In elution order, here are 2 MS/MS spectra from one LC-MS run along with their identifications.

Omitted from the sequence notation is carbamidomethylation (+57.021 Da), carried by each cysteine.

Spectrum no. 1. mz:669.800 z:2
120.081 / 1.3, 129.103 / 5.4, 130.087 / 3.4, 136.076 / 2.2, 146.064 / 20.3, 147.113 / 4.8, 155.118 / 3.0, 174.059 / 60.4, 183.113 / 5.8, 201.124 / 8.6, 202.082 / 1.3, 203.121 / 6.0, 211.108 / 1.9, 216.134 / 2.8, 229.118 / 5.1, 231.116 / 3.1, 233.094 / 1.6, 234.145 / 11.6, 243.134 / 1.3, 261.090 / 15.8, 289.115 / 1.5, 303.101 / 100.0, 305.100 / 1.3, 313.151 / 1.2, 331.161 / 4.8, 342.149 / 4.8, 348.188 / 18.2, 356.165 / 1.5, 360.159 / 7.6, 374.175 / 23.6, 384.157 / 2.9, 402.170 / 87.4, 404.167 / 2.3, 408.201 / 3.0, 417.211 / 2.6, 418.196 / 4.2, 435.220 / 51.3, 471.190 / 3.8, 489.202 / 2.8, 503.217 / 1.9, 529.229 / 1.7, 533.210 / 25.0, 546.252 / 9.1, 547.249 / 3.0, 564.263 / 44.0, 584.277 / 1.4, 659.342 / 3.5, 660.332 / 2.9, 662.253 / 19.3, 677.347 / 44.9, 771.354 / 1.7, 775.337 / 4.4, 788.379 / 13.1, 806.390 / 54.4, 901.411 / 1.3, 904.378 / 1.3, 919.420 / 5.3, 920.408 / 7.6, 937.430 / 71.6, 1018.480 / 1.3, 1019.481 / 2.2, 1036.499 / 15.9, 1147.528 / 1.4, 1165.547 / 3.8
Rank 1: [+43.0058]-MQVMELESNSK (confidence 0.90)
Protein match: Angiopoietin-related protein 7 (ANGPTL7, O43827)
Location: 79-89
Order not fixed by the main ion series: M1-Q2
Fragment assignments: 937.430 is y8, 806.390 is y7, 435.220 is y4, 677.347 is y6, 564.263 is y5, 374.175 is MEL internal, 348.188 is y3, 1036.499 is y9, 261.090 is ME internal, 788.379 is y7-18, 234.145 is y2, 546.252 is y5-18, 920.408 is y8-17, 360.159 is VME internal, 203.121 is VM-28 internal, 129.103 is y1-18, 919.420 is y8-18, 147.113 is y1, 342.149 is VME-18 internal, 331.161 is y3-17, 418.196 is y4-17, 659.342 is y6-18, 130.087 is y1-17, 231.116 is VM internal, 216.134 is y2-18, 417.211 is y4-18, 1019.481 is y9-17, 503.217 is MELE internal, 233.094 is ME-28 internal, 289.115 is SNS internal, 356.165 is MEL-18 internal, 1147.528 is y10-17, 1018.480 is y9-18, 243.134 is EL internal, 202.082 is SN internal

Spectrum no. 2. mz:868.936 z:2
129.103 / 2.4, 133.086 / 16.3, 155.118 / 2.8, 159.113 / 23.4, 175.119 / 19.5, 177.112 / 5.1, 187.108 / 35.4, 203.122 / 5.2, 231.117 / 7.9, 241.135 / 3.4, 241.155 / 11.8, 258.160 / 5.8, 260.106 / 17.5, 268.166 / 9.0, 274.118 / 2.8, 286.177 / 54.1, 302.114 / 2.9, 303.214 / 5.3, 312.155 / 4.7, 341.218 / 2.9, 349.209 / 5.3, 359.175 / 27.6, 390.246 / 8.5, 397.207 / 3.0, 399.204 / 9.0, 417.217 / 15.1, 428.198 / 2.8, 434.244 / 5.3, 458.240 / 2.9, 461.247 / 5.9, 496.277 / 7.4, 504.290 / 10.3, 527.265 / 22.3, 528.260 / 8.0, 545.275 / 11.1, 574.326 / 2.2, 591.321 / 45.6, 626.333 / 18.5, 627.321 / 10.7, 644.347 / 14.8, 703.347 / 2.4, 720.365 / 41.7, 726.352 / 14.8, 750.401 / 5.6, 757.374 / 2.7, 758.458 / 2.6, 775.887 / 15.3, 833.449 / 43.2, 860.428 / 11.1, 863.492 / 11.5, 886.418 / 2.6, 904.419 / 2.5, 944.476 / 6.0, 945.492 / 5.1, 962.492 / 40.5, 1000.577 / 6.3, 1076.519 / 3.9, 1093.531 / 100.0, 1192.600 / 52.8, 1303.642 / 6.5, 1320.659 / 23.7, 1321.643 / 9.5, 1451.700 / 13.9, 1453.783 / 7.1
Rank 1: SVVMQVMELESNSKR (confidence 0.99)
Protein match: Angiopoietin-related protein 7 (ANGPTL7, O43827)
Location: 76-90
Order not fixed by the main ion series: S1-V2
Fragment assignments: 1093.531 is y9, 286.177 is b3, 1192.600 is y10, 591.321 is y5, 833.449 is y7, 720.365 is y6, 962.492 is y8, 187.108 is b2, 359.175 is VMQ internal, 1320.659 is y11, 159.113 is a2, 527.265 is b5-18, 175.119 is y1, 626.333 is b6-18, 260.106 is MQ internal, 775.887 is y13^2, 417.217 is b4, 644.347 is b6, 726.352 is y12^2, 1451.700 is y12, 860.428 is parent-17^2, 545.275 is b5, 627.321 is b6-17, 504.290 is y4, 399.204 is b4-18, 268.166 is b3-18, 390.246 is y3, 231.117 is VM internal, 1303.642 is y11-17, 944.476 is y8-18, 303.214 is y2, 203.122 is VM-28 internal, 458.240 is VVMQ internal, 757.374 is b7-18, 886.418 is b8-18, 904.419 is b8

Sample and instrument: Sample species: Homo sapiens. Fragmentation by HCD.